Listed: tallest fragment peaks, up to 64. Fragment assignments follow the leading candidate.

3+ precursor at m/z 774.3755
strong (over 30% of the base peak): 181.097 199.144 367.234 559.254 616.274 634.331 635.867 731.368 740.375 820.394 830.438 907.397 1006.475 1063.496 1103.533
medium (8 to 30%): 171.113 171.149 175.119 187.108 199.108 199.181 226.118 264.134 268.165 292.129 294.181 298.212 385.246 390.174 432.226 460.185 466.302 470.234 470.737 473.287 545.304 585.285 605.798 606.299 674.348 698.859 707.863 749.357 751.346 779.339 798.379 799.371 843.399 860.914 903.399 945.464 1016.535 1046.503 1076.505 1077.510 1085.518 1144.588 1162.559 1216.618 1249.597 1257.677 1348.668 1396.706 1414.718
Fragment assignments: 175.119 y1; 545.304 y4; 674.348 y5; 731.368 y6; 830.438 y7; 945.464 y8; 1046.503 y9; 1103.533 y10; 1216.618 y11; 1414.718 y13; 707.863 y13++; 460.185 b4; 559.254 b5; 616.274 b6; 779.339 b7; 907.397 b8; 1085.518 y10-H2O; 1396.706 y13-H2O; 698.859 y13-H2O++; 843.399 b8-CH4SO; 751.346 a7; 585.285 int. PTLGTD
Proposed sequence: [+57.0215]-M[+15.9949]PSAVGYQPTLGTDVGELQER
ID confidence: 65%
Precursor neutral mass: 2320.105 Da

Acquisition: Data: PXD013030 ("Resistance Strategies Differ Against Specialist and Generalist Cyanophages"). Recorded for this sample: organism: Synechococcus; treatment: cyanophage infection. The peptides result from digestion with trypsin. Acquisition: HCD on Q Exactive.